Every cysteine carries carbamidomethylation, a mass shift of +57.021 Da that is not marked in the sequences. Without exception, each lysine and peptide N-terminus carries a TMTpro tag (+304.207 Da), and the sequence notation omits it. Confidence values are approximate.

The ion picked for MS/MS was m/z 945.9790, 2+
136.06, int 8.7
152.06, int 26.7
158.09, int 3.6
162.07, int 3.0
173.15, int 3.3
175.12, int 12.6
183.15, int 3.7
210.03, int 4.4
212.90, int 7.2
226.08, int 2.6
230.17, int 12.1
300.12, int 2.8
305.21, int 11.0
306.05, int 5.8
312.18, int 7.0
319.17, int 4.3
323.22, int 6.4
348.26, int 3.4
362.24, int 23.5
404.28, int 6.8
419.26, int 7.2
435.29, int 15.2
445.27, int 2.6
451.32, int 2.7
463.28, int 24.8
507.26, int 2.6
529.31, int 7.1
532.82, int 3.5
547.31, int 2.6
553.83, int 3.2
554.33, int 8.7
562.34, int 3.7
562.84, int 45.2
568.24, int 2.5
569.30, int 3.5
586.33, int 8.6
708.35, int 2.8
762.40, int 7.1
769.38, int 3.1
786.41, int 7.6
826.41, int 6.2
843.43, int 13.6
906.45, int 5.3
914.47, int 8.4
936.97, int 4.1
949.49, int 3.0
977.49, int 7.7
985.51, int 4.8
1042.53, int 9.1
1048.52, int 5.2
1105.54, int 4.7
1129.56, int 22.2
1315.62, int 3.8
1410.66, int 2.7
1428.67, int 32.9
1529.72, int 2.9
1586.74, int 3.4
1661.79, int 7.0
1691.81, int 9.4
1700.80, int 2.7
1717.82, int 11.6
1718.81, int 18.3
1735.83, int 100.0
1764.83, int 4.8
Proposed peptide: GTP(ox)GESGAAGP(ox)SGPIGSR, probability 0.75
Fragment matches: y1-NH3 at 158.09, y1 at 175.12, int P(ox)GE at 300.12, intact tag at 305.21, y3 at 319.17, b1 at 362.24, a2 at 435.29, b2-H2O at 445.27, b2 at 463.28, y5 at 529.31, y6-NH3 at 569.30, y6 at 586.33, b5 at 762.40, y8-NH3 at 769.38, y8 at 786.41, y9-NH3 at 826.41, y9 at 843.43, b7 at 906.45, y10 at 914.47, precursor-H2O²⁺ at 936.97, a8 at 949.49, b8 at 977.49, y11 at 985.51, y12 at 1042.53, b9 at 1048.52, b10 at 1105.54, y13 at 1129.56, y15 at 1315.62, y16-H2O at 1410.66, y16 at 1428.67, y17 at 1529.72

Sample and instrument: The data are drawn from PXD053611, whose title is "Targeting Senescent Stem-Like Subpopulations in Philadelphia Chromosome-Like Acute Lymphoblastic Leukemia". The analysed material came from Mus musculus. Peptides were produced with trypsin as the protease. The peptide ions were fragmented by HCD; the mass spectrometer was Q Exactive HF.